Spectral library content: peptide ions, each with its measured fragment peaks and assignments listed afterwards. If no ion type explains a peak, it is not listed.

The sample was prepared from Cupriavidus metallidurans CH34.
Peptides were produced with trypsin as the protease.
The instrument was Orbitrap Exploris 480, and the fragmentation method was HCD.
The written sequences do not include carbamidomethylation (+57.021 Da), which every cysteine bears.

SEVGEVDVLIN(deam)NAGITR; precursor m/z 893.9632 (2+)
157.0967 8 internal VG
159.0760 3 internal GE-CO
175.1187 14 y1
187.0712 19 internal GE
187.1068 4 internal VD-CO
189.0867 23 a2
199.0705 4 b2-H2O
201.1232 3 internal EV-CO
215.1027 6 internal VD
217.0815 78 b2
229.1176 5 internal EV
259.1409 4 y2-NH3
268.1280 2 internal EVG-H2O
276.1663 9 y2
286.1395 36 internal EVG
298.1396 8 b3-H2O
314.1732 5 internal VDV
316.1509 17 b3
326.1334 3 internal EVD-H2O
328.1881 4 internal DVL
344.1448 3 internal EVD
355.1626 9 b4-H2O
373.1731 13 b4
385.2074 5 internal VGEV
401.1649 13 internal GEVD
446.2734 8 y4
474.2186 8 a5
484.2025 15 b5-H2O
502.2134 17 b5
517.3104 11 y5
573.2885 3 a6
583.2686 6 b6-H2O
601.2817 7 b6
614.3251 6 y6-NH3
631.3516 98 y6
698.2932 8 b7-H2O
716.3036 9 b7
728.3653 4 y7-H2O
729.3571 7 y7-NH3
746.3787 100 y7
797.3678 4 b8-H2O
815.3837 4 b8
842.4415 4 y8-NH3
859.4632 77 y8
955.5200 3 y9-NH3
972.5467 76 y9
1071.6134 37 y10
1169.6235 5 y11-NH3
1186.6410 73 y11
1285.7083 36 y12
1471.7742 24 y14
1570.8387 4 y15
Confidence: 0.99

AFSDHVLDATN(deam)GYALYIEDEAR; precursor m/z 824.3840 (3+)
173.0549 2 internal N(deam)G
175.1185 16 y1
185.1276 3 internal AL
187.0707 2 internal DA
191.1176 11 a2
193.0968 3 internal GY-CO
207.1126 5 internal FS-CO
215.1393 2 internal IE-CO
219.1129 4 b2
221.0917 2 internal GY
229.1300 3 y2-NH3
235.1075 7 internal FS
237.1332 2 internal HV
243.1339 2 internal IE
245.0757 2 internal ED
246.1557 21 y2
249.1590 19 internal LY-CO
256.0916 3 internal TN(deam)G-H2O
274.1016 3 internal TN(deam)G
277.1542 8 internal LY
336.1171 4 internal N(deam)GY
340.1250 2 internal SDH
348.1927 4 internal YAL
358.1620 2 y6-NH3++
375.1978 23 y3
407.1525 3 internal N(deam)GYA
439.1928 3 internal SDHV
465.2426 2 internal DHVL
490.2240 18 y4
530.2365 9 a5
558.2296 14 b5
601.2595 5 y5-H2O
606.2667 5 b12-H2O++
615.2739 3 b12++
619.2667 49 y5
629.3043 10 a6
639.2870 3 b6-H2O
657.2975 23 b6
687.8028 2 b13-H2O++
696.8066 4 b13++
715.3312 2 y6-NH3
732.3506 67 y6
742.3823 2 a7
770.3811 16 b7
885.4085 22 b8
895.4136 100 y7
956.4457 23 b9
990.4817 2 y8-H2O
1008.4982 46 y8
1029.5035 2 a10
1039.4839 15 b10-H2O
1057.4923 15 b10
1079.5358 29 y9
1172.5298 5 b11
1201.5442 5 a12
1211.5236 10 b12-H2O
1229.5406 25 b12
1242.5973 6 y10
1299.6212 3 y11
1392.6110 7 b13
1414.6492 5 y12
1445.6333 3 b14-H2O
1463.6494 11 b14
Confidence: 0.99

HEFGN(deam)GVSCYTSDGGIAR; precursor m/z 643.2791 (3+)
171.1120 18 internal GI
175.1183 62 y1
239.1158 19 a2
248.0706 14 internal SC
267.1092 47 b2
414.1740 14 b3
416.2662 22 y4
461.2266 13 y9-H2O++
473.2838 79 y5
586.2264 20 b5
588.3098 39 y6
675.3438 94 y7
742.3156 38 b7
776.3896 100 y8
811.3390 22 b8-H2O
921.4423 19 y9-H2O
939.4502 43 y9
989.3769 16 b9
Confidence: 0.95

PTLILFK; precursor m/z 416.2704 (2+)
101.1073 3 Imm-K
120.0807 50 Imm-F
129.1021 53 y1-H2O
130.0862 39 y1-NH3
147.1127 63 y1
171.1126 63 a2
181.0970 28 b2-H2O
187.1440 13 internal TL-CO
197.1290 3 internal TL-H2O
199.1073 35 b2
199.1800 16 internal LI-CO
215.1387 41 internal TL
227.1750 35 internal LI
233.1644 10 internal LF-CO
261.1596 6 internal LF
276.1711 9 y2-H2O
284.1997 2 a3
294.1808 100 y2
310.2129 4 internal TLI-H2O
312.1914 34 b3
328.2226 45 internal TLI
340.2591 14 internal LIL
374.2453 3 internal ILF
397.2805 16 a4
407.2648 51 y3
425.2759 25 b4
441.3069 10 internal TLIL
487.3256 1 internal LILF
510.3665 4 a5
520.3488 25 y4
538.3607 5 b5
633.4324 27 y5
716.4676 3 y6-H2O
734.4805 48 y6
Confidence: 0.99